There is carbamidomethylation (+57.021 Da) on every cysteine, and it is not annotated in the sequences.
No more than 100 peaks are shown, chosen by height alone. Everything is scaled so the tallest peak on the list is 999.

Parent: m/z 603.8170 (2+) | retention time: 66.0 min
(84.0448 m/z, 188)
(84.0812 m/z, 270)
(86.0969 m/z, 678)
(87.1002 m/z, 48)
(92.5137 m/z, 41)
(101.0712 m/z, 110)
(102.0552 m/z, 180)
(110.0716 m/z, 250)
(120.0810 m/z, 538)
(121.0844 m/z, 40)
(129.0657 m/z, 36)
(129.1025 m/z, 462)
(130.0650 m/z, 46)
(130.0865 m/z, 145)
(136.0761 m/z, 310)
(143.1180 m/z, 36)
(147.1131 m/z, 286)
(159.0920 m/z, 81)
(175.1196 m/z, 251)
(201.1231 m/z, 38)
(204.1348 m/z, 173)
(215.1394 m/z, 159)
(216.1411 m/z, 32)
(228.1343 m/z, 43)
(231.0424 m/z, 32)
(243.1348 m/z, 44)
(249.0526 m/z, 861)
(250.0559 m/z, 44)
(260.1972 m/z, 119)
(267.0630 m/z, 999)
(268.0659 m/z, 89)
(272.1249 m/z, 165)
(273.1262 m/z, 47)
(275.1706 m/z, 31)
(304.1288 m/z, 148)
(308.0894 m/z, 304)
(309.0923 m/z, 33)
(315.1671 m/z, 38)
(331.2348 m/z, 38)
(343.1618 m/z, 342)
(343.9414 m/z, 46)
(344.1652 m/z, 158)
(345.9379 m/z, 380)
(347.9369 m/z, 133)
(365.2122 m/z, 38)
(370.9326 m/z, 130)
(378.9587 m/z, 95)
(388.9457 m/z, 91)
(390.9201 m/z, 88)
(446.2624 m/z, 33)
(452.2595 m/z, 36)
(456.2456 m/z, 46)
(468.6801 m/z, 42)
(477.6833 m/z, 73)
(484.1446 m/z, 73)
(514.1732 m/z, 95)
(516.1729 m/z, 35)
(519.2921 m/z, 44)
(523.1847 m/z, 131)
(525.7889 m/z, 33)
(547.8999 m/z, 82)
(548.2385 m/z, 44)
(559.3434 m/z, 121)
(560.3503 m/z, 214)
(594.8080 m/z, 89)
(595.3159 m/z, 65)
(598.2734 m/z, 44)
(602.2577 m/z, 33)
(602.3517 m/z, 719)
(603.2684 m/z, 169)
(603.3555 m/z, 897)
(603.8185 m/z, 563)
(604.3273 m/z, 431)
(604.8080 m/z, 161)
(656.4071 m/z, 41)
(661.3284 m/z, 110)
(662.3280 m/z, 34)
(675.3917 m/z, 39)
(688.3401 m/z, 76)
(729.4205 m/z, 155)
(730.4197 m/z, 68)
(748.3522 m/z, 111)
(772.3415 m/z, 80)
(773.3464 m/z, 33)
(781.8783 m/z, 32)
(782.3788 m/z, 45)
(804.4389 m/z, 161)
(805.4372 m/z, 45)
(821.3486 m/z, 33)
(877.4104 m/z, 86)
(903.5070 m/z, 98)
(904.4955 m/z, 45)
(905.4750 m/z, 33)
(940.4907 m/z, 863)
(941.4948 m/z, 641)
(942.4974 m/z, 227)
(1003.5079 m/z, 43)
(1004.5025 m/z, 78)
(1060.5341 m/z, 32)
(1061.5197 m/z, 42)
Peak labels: 147.1131 (y1 +K), 204.1348 (y2 +G), 275.1706 (y3 +A), 519.2921 (y5 +PF), 675.3917 (y6 +R), 804.4389 (y7 +E), 903.5070 (y8 +V), 452.2595 (y8++), 525.7889 (y9++ +F), 304.1288 (b2 +[Formyl]-QF), 688.3401 (b5 +VER), 1003.5079 (b8 +PFA), 1060.5341 (b9 +G), 129.1025 (y1-H2O), 130.0865 (y1-NH3), 129.0657 (a1), 594.8080 (precursor-H2O++), 603.8185 (precursor++), 84.0448 (E-H2O immonium), 84.0812 (K-NH3 immonium), 101.0712 (Q immonium), 102.0552 (E immonium), 120.0810 (F immonium), 121.0844 (F immonium M+1), 805.4372 (y7 M+1)
Suggested sequence: [Formyl]-QFVERPFAGK
Match confidence: likely, 75%
Observed mass: 1205.619 Da

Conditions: Saliva collected into 2% pilocarpine-PBS; about 2 µg protein digested in-solution with trypsin in 2 M urea, reduced with TCEP, alkylated with iodoacetamide; nanoflow LC-MS/MS on a Q Exactive; spectral counting (NSAF). The sample: organism: Ixodes scapularis; material: saliva. The peptides come from proteins digested with trypsin. Data acquired on Q Exactive.